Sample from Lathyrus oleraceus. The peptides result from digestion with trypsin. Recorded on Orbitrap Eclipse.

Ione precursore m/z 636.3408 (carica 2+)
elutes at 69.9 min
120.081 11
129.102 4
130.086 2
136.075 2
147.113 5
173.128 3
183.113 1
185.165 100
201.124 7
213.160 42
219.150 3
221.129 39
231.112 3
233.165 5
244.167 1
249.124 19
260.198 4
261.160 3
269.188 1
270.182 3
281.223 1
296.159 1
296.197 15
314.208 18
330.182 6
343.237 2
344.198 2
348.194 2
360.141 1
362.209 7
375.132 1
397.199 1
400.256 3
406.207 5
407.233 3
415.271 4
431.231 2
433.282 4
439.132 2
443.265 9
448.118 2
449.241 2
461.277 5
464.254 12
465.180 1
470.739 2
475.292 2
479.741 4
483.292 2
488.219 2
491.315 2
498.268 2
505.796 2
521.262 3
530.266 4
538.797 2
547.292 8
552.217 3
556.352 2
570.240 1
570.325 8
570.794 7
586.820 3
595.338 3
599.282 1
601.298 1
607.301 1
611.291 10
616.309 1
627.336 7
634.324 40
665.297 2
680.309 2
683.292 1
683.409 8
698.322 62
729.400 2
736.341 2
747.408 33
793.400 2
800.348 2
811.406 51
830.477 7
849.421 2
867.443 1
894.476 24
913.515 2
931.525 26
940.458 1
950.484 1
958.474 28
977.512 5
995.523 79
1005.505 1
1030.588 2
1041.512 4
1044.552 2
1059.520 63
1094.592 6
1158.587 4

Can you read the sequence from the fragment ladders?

For precursor m/z 636.3408 and charge 2+: neutral mass 1270.667 Da.

y series | from C-terminus | start H2O + H+ (19.018):
y1 147.113: +128.095 = K
y2 260.198: +113.085 = L/I
y3 407.233: +147.035 = M(+15.99)
y4 464.254: +57.021 = G
y5 611.291: +147.037 = M(+15.99)
y6 698.322: +87.031 = S
y7 811.406: +113.084 = L/I
y8 958.474: +147.068 = F
y9 1059.520: +101.046 = T
y10 1158.587: +99.067 = V
Mass difference, last y ion to MH+: 113.09 = L/I

In the b series, reading runs from the N-terminus and begins at a proton (1.007):
b2 213.160: +212.153 = a gap consistent with L/I + V
b3 314.208: +101.048 = T
b4 461.277: +147.069 = F

The spectrum is assigned to IVTFLSM[+15.9949]GM[+15.9949]LK, calculated mass 1270.667 Da. Telling L from I takes more than these masses.

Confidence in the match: 0.99
What each peak is:
ion	m/z
y1	147.11
y2	260.20
y3	407.23
y4	464.25
y5	611.29
y6	698.32
y7	811.41
y7++	406.21
y8	958.47
y8++	479.74
y9	1059.52
y9++	530.27
y10	1158.59
b2	213.16
b3	314.21
b4	461.28
y1-H2O	129.10
y1-NH3	130.09
y3-CH4SO	343.24
y4-CH4SO	400.26
y5-CH4SO	547.29
y6-CH4SO	634.32
y6-H2O	680.31
y7-CH4SO	747.41
y7-H2O	793.40
y7-H2O++	397.20
y8-CH4SO	894.48
y8-H2O	940.46
y8-H2O++	470.74
y9-CH4SO	995.52
y9-H2O	1041.51
y9-CH4SO++	498.27
y9-H2O++	521.26
y10-CH4SO	1094.59
y10-H2O++	570.79
b3-H2O	296.20
b4-H2O	443.27
b5-H2O	556.35
a2	185.17
a4	433.28
precursor-H2O++	627.34
VT-CO internal	173.13
VT-H2O internal	183.11
VT internal	201.12
TF-CO internal	221.13
TF-H2O internal	231.11
FL-CO internal	233.17
TF internal	249.12
FL internal	261.16
VTF-H2O internal	330.18
TFL-H2O internal	344.20
VTF internal	348.19
TFL internal	362.21
SM[+15.9949]GM[+15.9949] internal	439.13
TFLS internal	449.24
imm. F	120.08